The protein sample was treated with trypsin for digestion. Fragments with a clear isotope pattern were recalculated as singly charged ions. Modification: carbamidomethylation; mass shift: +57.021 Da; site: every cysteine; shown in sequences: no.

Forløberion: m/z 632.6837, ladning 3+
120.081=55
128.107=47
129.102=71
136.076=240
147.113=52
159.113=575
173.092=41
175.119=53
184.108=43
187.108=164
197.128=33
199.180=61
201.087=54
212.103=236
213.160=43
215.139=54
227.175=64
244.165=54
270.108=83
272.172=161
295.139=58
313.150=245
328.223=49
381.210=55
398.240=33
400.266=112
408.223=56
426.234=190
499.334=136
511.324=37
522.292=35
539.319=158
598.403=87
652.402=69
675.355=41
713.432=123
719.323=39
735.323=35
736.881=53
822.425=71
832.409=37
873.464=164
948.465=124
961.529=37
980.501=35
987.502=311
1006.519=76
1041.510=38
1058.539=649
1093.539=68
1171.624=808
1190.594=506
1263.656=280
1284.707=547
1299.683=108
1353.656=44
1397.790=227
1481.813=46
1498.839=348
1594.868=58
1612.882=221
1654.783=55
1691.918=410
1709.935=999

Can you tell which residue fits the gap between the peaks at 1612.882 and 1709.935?
Observed difference: 97.053. Matching residue: proline (P). Residue mass: 97.053.

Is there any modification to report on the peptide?
No, nothing to report.

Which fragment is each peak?
mz,ion
175.119,y1
272.172,y2
400.266,y3
499.334,y4
598.403,y5
713.432,y6
873.464,y7
987.502,y8
1058.539,y9
1171.624,y10
1284.707,y11
1397.790,y12
1498.839,y13
1612.882,y14
1709.935,y15
187.108,b2
1041.510,y9-NH3
1481.813,y13-NH3
1594.868,y14-H2O
1691.918,y15-H2O
159.113,a2
184.108,int. PN-CO
197.128,int. VP
199.180,int. LI-CO
212.103,int. PN
215.139,int. TL
227.175,int. LI
295.139,int. PNT-H2O
313.150,int. PNT
328.223,int. TLI
426.234,int. PNTL
539.319,int. PNTLI
652.402,int. PNTLII

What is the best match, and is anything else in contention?
SVPNTLIIANCDVVKPR
P(correct): 0.99

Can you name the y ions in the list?
y1, y2, y3, y4, y5, y6, y7, y8, y9, y10, y11, y12, y13, y14 and y15.

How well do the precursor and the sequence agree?
The calculated m/z equals 632.6839; accordingly, the error equals -0.3 ppm.

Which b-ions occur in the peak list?
b2.

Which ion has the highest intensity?
m/z 1709.935 represents y15, namely the last 15 residues (PNTLIIANCDVVKPR), charge 1+.